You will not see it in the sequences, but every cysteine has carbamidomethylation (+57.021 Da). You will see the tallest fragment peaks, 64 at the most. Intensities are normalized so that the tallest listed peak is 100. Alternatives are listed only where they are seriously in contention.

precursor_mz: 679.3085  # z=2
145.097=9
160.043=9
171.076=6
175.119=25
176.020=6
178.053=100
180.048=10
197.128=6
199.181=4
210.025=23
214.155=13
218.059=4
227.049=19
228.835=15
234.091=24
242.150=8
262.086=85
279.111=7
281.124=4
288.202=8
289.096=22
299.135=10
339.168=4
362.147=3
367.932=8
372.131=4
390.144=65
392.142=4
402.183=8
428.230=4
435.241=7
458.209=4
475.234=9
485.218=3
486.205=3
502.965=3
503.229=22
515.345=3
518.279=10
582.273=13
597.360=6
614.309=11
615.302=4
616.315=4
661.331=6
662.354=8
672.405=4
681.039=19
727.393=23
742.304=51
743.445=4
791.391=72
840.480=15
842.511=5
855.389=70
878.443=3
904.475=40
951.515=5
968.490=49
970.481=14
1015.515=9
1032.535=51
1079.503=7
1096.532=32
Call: TCQILCM(+15.99)M(+15.99)LR (prob. 0.99)
PTMs: oxidation on M7 and oxidation on M8
Molecular formula: C53H96N16O17S4
Monoisotopic mass: 1356.6022 Da
Share of listed intensity explained: 60%
Backbone bonds with an ion: 8 of 9
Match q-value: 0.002
Protein match: Probable ATP-dependent RNA helicase DDX49 (DDX49, Q9Y6V7)
Species: Homo sapiens
Precursor neutral mass: 1356.602 Da
Order not shown by the fragments: T1-C2
Assigned peaks:
175.119: y_1
214.155: int QI-CO
234.091: a_2
242.150: int QI
262.086: b_2
288.202: y_2
289.096: int CQ
362.147: a_3
372.131: b_3-H2O
390.144: b_3
402.183: int CQI
435.241: y_3
475.234: a_4
485.218: b_4-H2O
486.205: b_4-NH3
503.229: b_4
518.279: y_4-CH4SO
582.273: y_4
616.315: b_5
742.304: y_5
791.391: y_6-CH4SO
855.389: y_6
904.475: y_7-CH4SO
1032.535: y_8-CH4SO
1079.503: y_8-NH3
1096.532: y_8

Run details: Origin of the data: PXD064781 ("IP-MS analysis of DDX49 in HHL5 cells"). The sample comes from Homo sapiens. Experimental condition: strain: HHL5; material: hepatocyte cell line cells; treatment: oleic acid/palmitic acid; time: 24 h; extract: anti-Flag immunoprecipitation, SDS-PAGE lane. Enzymatic digestion was performed using trypsin. Measured on Orbitrap Exploris 480 (HCD).